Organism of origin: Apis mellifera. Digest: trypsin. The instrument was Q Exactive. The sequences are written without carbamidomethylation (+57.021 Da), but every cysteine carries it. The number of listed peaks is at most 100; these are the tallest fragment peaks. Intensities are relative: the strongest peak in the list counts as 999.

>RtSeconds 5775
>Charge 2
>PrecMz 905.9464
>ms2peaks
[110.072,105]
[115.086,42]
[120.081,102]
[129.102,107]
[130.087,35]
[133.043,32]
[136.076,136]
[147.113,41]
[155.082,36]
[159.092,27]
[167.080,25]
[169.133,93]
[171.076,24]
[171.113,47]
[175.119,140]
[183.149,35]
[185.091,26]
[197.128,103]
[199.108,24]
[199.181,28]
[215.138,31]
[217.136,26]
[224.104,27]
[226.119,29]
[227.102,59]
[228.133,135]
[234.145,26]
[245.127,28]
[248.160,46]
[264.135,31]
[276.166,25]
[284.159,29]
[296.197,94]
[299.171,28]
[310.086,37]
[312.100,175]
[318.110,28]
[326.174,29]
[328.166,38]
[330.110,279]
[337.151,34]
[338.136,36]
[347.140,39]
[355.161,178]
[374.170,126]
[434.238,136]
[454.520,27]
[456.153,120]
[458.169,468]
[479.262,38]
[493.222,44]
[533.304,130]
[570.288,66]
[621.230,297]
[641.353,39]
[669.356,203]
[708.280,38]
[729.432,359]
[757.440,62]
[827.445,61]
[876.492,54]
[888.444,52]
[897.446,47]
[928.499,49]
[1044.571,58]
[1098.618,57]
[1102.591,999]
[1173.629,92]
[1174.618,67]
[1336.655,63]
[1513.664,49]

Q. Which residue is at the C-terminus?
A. Lysine (K).

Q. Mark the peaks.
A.
  147.113 y1 +K
  248.160 y2 +T
  434.238 y3 +W
  533.304 y4 +V
  729.432 y6 +PV
  876.492 y7 +F
  1102.591 y9 +PE
  1173.629 y10 +A
  347.140 b3 +CSV
  129.102 y1-H2O
  130.087 y1-NH3
  458.169 b4-NH3
  621.230 b5-NH3
  133.043 a1
  169.133 PV-CO internal
  197.128 PV internal
  199.108 PE-CO internal
  227.102 PE internal
  228.133 VQ internal
  245.127 FP internal
  296.197 PVV internal
  374.170 PEF internal
  570.288 PEFPV internal
  669.356 PEFPVV internal
  120.081 immonium F
  136.076 immonium Y
  159.092 immonium W

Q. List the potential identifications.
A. CSVQYAPEFPVVWTK
Confidence: firm

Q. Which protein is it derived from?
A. Lachesin isoform X1 (414035, A0A7M7R7G1), residues 43 to 57.

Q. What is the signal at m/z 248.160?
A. For m/z 248.160, the assignment is y2: the last 2 residues (TK), charge 1+.

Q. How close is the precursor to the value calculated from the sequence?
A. The m/z should be 905.9453 in theory, so the error is +1.2 ppm.

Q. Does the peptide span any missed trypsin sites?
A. None were missed.